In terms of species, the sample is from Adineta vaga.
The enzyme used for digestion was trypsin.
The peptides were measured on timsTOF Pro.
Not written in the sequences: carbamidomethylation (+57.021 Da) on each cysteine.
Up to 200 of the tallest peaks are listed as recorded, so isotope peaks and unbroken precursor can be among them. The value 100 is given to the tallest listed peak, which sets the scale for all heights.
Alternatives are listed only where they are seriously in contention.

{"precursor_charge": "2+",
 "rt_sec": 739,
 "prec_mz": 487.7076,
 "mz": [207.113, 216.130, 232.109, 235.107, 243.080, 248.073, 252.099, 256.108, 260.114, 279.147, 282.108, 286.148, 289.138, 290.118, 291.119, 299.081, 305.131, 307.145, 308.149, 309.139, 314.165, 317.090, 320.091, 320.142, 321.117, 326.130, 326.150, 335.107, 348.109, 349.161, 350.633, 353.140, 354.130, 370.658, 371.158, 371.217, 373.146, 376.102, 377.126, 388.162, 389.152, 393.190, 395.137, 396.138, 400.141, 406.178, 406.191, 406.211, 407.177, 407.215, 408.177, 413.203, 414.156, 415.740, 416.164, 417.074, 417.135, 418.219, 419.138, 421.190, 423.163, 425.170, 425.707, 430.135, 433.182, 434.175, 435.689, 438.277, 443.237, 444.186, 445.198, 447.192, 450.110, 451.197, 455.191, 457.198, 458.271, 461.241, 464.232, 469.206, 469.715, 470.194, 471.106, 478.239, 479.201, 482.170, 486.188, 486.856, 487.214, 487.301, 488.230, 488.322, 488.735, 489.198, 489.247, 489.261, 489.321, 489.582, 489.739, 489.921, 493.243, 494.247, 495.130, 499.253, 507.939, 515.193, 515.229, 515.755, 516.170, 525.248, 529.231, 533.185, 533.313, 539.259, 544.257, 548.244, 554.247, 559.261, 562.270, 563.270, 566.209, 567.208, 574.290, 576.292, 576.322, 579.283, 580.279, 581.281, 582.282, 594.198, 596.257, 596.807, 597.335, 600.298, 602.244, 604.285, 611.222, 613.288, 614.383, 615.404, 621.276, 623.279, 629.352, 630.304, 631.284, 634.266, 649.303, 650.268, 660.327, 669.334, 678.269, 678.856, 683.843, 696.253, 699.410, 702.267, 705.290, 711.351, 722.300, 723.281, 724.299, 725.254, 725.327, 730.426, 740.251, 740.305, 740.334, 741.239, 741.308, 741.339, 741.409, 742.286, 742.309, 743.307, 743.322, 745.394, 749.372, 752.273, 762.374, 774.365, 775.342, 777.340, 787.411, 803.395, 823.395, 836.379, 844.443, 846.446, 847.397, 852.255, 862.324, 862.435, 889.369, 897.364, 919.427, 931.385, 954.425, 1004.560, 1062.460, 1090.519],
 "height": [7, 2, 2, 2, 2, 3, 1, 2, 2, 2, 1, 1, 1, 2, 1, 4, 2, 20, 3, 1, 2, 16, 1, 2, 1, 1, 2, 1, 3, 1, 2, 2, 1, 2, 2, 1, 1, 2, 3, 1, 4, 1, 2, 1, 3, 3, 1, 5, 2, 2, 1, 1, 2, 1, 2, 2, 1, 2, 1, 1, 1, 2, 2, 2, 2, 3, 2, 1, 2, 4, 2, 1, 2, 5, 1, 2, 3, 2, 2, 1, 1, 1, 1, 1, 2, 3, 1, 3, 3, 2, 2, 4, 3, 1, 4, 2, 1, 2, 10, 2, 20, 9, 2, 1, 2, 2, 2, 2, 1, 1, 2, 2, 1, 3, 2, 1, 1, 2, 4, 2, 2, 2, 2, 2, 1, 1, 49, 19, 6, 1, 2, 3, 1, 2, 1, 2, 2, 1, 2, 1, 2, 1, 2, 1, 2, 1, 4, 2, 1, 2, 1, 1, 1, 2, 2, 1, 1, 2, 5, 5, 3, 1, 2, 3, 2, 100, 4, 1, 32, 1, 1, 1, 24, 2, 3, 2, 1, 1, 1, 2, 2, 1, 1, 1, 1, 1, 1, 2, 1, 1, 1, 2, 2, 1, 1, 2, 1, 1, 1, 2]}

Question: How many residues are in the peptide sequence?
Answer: Residue count: 8.

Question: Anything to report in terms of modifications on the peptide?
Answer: No modifications to list.

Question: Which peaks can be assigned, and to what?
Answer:
mz,ion
307.145,y2+ +CK
406.211,y3+ +V
493.243,y4+ +S
580.279,y5+ +S
740.305,y6+ +C
370.658,y6++
444.186,y7++ +F
235.107,b2+ +SF
395.137,b3+ +C
482.170,b4+ +S
290.118,y2-NH3+
562.270,y5-H2O+
722.300,y6-H2O+
723.281,y6-NH3+
377.126,b3-H2O+
207.113,a2+
308.149,y2+ iso1
407.215,y3+ iso1
494.247,y4+ iso1
563.270,y5-H2O+ iso1
581.281,y5+ iso1
582.282,y5+ iso2
741.308,y6+ iso1

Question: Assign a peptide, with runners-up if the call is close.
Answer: SFCSSVCK [very high, 99%]

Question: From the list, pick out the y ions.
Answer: y2, y3, y4, y5, y6 and y7.

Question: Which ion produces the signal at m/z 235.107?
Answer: m/z 235.107: b2+, the first 2 residues (SF), charge 1+.